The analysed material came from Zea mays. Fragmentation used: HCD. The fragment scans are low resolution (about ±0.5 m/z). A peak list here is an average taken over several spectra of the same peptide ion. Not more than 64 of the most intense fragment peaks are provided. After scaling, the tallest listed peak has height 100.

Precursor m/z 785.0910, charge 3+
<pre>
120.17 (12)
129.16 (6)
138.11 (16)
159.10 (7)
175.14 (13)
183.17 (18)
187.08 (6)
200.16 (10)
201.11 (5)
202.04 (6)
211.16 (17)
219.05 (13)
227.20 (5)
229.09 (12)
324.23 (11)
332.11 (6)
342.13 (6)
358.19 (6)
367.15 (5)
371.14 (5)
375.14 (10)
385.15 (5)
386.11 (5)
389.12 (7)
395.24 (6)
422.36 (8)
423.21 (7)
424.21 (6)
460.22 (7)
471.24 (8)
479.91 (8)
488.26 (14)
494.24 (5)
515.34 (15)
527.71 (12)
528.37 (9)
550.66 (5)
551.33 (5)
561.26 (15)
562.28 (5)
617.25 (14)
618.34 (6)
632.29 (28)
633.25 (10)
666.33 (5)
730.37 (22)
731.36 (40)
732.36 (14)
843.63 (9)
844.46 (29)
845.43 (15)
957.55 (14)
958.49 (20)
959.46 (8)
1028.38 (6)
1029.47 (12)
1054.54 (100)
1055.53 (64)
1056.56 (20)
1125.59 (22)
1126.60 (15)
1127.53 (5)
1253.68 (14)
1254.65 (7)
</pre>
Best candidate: AM(+15.99)LGVEIIDAAQAPLLVAWAER, 99%
PTMs: oxidation on M2
Share of listed intensity explained: 69%
Order not shown by the fragments: A1-M2, I8-D9, A20-E21
Annotation:
159.10  W immonium
175.14  y1
219.05  b2
332.11  b3
358.19  y3-NH3
371.14  b4-H2O
375.14  y3
389.12  b4
460.22  a5
488.26  b5
515.34  b10^2
527.71  y9^2
561.26  y4
562.28  y4 iso1
617.25  b6
632.29  y5
633.25  y5 iso1
730.37  b7
731.36  y6
732.36  y6 iso1
844.46  y7
845.43  y7 iso1
957.55  y8
958.49  b9
959.46  b9 iso1
1029.47  b10
1054.54  y9
1055.53  y9 iso1
1125.59  y10
1126.60  y10 iso1
1253.68  y11
1254.65  y11 iso1